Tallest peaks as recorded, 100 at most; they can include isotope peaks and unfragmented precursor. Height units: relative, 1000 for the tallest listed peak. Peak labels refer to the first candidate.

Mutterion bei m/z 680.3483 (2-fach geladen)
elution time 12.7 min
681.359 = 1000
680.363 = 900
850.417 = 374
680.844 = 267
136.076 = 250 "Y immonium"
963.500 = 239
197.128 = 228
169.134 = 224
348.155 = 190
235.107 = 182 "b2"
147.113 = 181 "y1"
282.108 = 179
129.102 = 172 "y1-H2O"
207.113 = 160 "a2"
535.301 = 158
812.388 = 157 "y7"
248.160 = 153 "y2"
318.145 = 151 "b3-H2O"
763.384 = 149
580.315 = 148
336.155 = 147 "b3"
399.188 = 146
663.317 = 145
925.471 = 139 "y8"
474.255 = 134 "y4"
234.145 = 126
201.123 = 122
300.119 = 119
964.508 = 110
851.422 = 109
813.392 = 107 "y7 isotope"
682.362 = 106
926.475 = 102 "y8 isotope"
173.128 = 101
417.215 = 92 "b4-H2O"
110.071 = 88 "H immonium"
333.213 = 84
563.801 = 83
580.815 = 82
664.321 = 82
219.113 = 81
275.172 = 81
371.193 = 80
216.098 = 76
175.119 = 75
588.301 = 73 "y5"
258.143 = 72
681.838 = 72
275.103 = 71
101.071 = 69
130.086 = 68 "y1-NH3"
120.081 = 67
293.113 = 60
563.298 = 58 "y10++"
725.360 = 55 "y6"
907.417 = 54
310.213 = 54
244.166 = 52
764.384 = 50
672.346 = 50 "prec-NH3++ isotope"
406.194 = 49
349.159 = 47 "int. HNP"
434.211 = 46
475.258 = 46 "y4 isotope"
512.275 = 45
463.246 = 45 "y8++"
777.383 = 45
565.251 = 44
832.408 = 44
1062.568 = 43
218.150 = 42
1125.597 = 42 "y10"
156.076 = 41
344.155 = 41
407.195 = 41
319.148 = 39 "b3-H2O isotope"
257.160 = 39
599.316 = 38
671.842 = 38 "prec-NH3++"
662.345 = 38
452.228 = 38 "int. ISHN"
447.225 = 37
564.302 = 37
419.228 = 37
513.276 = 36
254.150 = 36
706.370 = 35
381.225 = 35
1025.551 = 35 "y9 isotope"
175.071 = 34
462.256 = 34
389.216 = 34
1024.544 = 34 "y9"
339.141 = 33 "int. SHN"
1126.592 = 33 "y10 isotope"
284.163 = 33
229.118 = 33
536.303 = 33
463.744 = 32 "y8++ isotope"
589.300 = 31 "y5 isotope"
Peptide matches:
  YATVISHNPETK - 0.99
Share of listed intensity explained: 29% | Cleavages seen: 9 of 11 | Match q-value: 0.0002 | Source protein: Large ribosomal subunit protein uL2 (RPL8, P62917) | Residues: 133-144 | Precursor neutral mass: 1358.682 Da | Termini: one end was not made by the enzyme

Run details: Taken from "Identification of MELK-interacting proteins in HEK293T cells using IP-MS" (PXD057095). Sampled organism(s): Homo sapiens. Sample conditions: strain: HEK293T; material: cell lysate; extract: anti-FLAG immunoprecipitate, 3×FLAG peptide eluate; time: 48 h after transfection. Peptides were produced with trypsin as the protease. Acquisition details: instrument Q Exactive HF, fragmentation HCD.